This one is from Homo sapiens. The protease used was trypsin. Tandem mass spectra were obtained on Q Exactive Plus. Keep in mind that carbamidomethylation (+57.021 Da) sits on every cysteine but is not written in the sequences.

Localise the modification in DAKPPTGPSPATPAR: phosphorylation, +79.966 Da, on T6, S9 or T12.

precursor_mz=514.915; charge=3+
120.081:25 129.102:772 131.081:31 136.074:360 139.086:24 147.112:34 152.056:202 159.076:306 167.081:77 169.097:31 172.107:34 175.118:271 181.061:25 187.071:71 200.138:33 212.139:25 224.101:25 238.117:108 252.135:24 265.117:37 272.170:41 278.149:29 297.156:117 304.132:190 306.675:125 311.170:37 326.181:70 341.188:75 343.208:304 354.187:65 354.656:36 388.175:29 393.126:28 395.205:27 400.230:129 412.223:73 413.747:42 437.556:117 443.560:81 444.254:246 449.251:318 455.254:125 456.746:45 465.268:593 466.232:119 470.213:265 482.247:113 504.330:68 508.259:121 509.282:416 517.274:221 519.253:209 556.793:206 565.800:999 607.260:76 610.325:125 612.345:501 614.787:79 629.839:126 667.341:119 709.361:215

DAKPPTGPS(ph)PATPAR, with S9 as the site. The evidence from b(6)+ at 610.325 and b(7)+ at 667.341 fits S9 and not T6. Fits S9, not T12: y(6)++ at 306.675, y(4)+ at 444.254 and y(6)+ at 612.345.

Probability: 0.99
Peak annotations:
m/z 175.12: y(1)+
m/z 343.21: y(3)+
m/z 172.11: y(3)++
m/z 444.25: y(4)+
m/z 612.35: y(6)+
m/z 306.68: y(6)++
m/z 614.79: y(12)++
m/z 187.07: b(2)+
m/z 412.22: b(4)+
m/z 610.33: b(6)+
m/z 667.34: b(7)+
m/z 326.18: y(3)-NH3+
m/z 341.19: y(7)-H3PO4++
m/z 517.27: y(11)-H3PO4++
m/z 565.80: y(12)-H3PO4++
m/z 629.84: y(13)-H3PO4++
m/z 297.16: b(3)-H2O+
m/z 159.08: a(2)+
m/z 169.10: internal PA
m/z 200.14: internal AK